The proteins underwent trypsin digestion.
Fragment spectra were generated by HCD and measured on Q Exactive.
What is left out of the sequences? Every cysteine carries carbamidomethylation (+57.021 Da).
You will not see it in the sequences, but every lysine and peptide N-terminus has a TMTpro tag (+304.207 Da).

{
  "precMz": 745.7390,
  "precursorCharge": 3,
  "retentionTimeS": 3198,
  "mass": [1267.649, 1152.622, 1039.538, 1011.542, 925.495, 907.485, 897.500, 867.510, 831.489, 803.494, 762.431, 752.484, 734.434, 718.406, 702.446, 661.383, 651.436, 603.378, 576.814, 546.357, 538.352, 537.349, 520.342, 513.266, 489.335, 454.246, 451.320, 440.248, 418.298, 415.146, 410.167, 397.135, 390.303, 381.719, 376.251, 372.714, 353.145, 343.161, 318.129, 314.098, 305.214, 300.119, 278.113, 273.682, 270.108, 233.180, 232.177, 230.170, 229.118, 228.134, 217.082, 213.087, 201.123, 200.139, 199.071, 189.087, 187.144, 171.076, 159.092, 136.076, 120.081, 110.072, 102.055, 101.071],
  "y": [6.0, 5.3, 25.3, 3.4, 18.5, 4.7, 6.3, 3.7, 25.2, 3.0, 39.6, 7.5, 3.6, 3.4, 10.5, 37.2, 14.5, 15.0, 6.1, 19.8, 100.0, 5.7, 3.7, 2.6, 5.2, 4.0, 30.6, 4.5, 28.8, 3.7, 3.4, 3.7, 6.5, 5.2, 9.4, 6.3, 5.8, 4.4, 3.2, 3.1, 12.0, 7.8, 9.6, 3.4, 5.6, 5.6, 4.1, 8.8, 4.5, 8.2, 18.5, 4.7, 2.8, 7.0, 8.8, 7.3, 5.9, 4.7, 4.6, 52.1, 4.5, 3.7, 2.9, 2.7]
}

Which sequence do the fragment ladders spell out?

Charge 3+ and m/z 745.7390 put the neutral mass of the precursor at 2234.195 Da.

y series, read from the C-terminus, starting from water plus a proton (19.018):
y1 451.320: +432.302 = K(+304.21)
y2 538.352: +87.032 = S
y3 651.436: +113.084 = L/I
y4 752.484: +101.048 = T
y5 867.510: +115.026 = D
Last y ion to whole peptide (MH+): 1367.69 = a gap that this step does not resolve

In the b series, reading runs from the N-terminus and begins at a proton (1.007):
b1 418.298: +417.291 = L/I with the terminal +304.21
b2 546.357: +128.059 = Q
b3 661.383: +115.026 = D
b4 762.431: +101.048 = T
b5 925.495: +163.064 = Y
b6 1039.538: +114.043 = N
b7 1152.622: +113.084 = L/I
b8 1267.649: +115.027 = D

b 1267.649 plus y 867.510 differs from the neutral mass plus two protons by 101.05 = T

Match: LQDTYNLDTDTISK, calculated mass 2234.193 Da. Caveat: nothing in these steps tells L from I.

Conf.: 99%
Marked peaks: 451.320 = y1 | 538.352 = y2 | 651.436 = y3 | 752.484 = y4 | 867.510 = y5 | 418.298 = b1 | 546.357 = b2 | 661.383 = b3 | 762.431 = b4 | 925.495 = b5 | 1039.538 = b6 | 1152.622 = b7 | 1267.649 = b8 | 520.342 = y2-H2O | 907.485 = b5-H2O | 390.303 = a1 | 734.434 = a4 | 897.500 = a5 | 1011.542 = a6 | 189.087 = internal DT-CO | 199.071 = internal DT-H2O | 200.139 = internal NL-CO | 201.123 = internal IS | 217.082 = internal DT | 228.134 = internal NL | 229.118 = internal LD | 278.113 = internal YN | 300.119 = internal TDT-H2O | 318.129 = internal TDT | 343.161 = internal NLD | 101.071 = imm. Q | 136.076 = imm. Y | 305.214 = intact tag